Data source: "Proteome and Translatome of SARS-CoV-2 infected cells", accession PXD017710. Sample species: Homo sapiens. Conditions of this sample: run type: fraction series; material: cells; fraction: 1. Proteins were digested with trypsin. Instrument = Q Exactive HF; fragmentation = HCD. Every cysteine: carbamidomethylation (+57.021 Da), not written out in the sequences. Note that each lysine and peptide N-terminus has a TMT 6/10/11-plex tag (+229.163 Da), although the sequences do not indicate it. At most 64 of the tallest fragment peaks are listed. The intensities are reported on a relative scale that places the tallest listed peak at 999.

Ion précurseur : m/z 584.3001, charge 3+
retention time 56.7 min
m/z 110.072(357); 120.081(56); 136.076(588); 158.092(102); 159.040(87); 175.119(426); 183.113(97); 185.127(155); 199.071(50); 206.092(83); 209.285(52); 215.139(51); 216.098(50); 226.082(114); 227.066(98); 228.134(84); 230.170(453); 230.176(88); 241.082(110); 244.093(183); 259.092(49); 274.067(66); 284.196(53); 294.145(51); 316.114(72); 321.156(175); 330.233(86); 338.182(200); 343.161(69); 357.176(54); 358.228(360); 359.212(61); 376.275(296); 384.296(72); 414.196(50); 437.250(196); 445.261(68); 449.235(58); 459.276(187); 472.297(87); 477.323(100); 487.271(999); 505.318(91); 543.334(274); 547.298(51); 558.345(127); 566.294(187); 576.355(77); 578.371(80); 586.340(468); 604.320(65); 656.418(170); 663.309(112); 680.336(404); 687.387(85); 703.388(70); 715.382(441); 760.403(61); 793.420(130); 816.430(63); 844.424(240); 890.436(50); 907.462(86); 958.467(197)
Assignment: QEVEENLNEVYR [0.99]
Formula: C72[13C]4H120N19[15N]O27 | Calculated mass: 1749.8736 Da | Precursor mass error: +2.8 ppm | Matched intensity: 69% | From protein: Integrin beta-4 (ITGB4, P16144) | Position in protein: 845-856 | Protein's organism: Homo sapiens | Residues the ladder does not order: none
Annotation: b2+ at 487.271, imm(Y) at 136.076, b3+ at 586.340, tag ion at 230.170, b4+ at 715.382, y1+ at 175.119, y5+ at 680.336, b1+ at 358.228, b5+ at 844.424, y2+ at 338.182, b6+ at 958.467, y3+ at 437.250, y4+ at 566.294, a2+ at 459.276, int(EN) at 244.093, y2-NH3+ at 321.156, y6+ at 793.420, a3+ at 558.345, int(EN-H2O) at 226.082, y5-NH3+ at 663.309, int(EE-H2O) at 241.082, y1-NH3+ at 158.092, a1+ at 330.233, y7+ at 907.462, a4+ at 687.387, int(NL) at 228.134, int(NEV) at 343.161, a5+ at 816.430, int(ENL) at 357.176, int(EN-CO) at 216.098, y7-NH3+ at 890.436, int(EE) at 259.092